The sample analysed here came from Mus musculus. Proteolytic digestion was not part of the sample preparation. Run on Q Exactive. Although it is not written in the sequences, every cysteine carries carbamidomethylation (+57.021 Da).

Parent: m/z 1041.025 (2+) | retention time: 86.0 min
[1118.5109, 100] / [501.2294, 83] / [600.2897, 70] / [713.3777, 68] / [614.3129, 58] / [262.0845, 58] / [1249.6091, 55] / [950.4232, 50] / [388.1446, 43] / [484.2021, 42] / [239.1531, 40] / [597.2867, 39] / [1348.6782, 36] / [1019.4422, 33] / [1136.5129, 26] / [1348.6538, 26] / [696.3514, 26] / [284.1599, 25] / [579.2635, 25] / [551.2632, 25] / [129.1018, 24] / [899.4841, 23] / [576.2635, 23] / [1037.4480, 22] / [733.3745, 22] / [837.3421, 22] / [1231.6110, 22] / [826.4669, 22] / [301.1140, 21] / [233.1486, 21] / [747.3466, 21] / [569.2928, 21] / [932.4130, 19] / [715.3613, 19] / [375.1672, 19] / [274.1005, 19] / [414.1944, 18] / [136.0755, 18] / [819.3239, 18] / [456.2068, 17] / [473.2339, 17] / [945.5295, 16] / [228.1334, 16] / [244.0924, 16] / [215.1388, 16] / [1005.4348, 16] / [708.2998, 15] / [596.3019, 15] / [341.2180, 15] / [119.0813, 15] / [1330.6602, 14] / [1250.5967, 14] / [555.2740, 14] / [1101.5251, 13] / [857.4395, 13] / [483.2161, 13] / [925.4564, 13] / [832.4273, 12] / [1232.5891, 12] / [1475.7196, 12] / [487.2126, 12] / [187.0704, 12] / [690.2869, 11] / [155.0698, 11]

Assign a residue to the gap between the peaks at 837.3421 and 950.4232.
The gap equals 113.0811 and corresponds to leucine or isoleucine (L/I), which has a residue mass of 113.0841.

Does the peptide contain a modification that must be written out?
No.

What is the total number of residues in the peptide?
Its length is 19 residues.

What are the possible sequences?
{"TCLGFEELSVLVSGENLLT": "very strong, 99%"}

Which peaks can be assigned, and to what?
m/z 215.1388: y2-18
m/z 233.1486: y2
m/z 262.0845: b2
m/z 274.1005: SGE internal
m/z 301.1140: GEN internal
m/z 341.2180: NLL internal
m/z 375.1672: b3
m/z 388.1446: SGEN internal
m/z 414.1944: GENL internal
m/z 551.2632: a5
m/z 579.2635: b5
m/z 690.2869: b6-18
m/z 708.2998: b6
m/z 715.3613: y7-18
m/z 733.3745: y7
m/z 819.3239: b7-18
m/z 832.4273: y8
m/z 837.3421: b7
m/z 932.4130: b8-18
m/z 945.5295: y9
m/z 950.4232: b8
m/z 1019.4422: b9-18
m/z 1037.4480: b9
m/z 1118.5109: b10-18
m/z 1136.5129: b10
m/z 1231.6110: b11-18
m/z 1249.6091: b11
m/z 1330.6602: b12-18
m/z 1348.6782: b12

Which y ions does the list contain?
y2, y7, y8 and y9.

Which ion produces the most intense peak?
The peak at m/z 1118.5109 is assigned to b10-18, which represents the first 10 residues (TCLGFEELSV), charge 1+ after loss of water.

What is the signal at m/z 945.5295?
The peak at m/z 945.5295 is assigned to y9, which represents the last 9 residues (LVSGENLLT), charge 1+.

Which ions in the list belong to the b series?
b2, b3, b5, b6, b7, b8, b9, b10, b11 and b12.